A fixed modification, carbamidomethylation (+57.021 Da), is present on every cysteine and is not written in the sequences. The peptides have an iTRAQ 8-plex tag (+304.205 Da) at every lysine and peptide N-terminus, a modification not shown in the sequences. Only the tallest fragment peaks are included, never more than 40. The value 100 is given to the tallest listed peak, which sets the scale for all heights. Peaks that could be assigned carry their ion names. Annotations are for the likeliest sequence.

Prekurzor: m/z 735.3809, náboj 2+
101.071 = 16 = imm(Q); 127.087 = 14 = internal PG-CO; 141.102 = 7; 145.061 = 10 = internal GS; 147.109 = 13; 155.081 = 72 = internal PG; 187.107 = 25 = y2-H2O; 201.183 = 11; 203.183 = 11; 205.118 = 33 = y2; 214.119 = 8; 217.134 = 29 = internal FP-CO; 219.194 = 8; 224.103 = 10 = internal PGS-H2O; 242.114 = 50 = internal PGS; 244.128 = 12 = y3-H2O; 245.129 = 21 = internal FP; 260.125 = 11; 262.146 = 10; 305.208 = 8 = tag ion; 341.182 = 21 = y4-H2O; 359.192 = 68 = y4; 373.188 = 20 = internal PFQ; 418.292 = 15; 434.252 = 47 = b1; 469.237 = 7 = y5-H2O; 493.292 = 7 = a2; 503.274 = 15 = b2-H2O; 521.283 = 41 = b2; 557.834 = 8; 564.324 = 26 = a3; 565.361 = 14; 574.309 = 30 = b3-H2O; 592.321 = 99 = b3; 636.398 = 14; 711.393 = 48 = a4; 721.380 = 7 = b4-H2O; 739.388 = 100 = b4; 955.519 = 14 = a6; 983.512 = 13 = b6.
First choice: ESAFPFQPGSV
Assignment confidence: near certain, 99%
Not ruled out: none
Molecular formula: C61[13C]7H100N15[15N]O20; Theoretical neutral mass: 1468.7505 Da; Backbone bonds with an ion: 7 of 10; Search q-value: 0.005

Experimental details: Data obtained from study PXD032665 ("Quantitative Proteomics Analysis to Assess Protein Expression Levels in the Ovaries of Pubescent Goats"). Sample organism: Capra hircus. Recorded for this sample: strain: Anhui white goat; material: ovary; itraq mix: prepubertal and pubertal ovaries. The peptides result from digestion with trypsin. The peptides were measured on Q Exactive HF.